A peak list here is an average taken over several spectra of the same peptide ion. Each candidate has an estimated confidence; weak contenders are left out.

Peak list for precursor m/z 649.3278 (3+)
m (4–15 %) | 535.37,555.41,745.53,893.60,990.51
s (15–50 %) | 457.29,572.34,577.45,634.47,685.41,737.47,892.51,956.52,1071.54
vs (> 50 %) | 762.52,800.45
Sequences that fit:
- NLHVLGQIDGVDLDM[Oxidation]YK	99%
Calculated mass: 1944.9615 Da
Intensity explained: 85%
Peak assignments: 762.52 is b7; 800.45 is y6; 577.45 is b5; 956.52 is y8; 634.47 is b6; 685.41 is y5; 1071.54 is y9; 572.34 is y4; 457.29 is y3; 990.51 is b9; 745.53 is b14(2+) or b7-NH3; 555.41 is y4-NH3

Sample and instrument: Biological source: Zea mays. The peptide ions were fragmented by HCD. Fragments were measured at unit resolution, so match them within 0.5 m/z.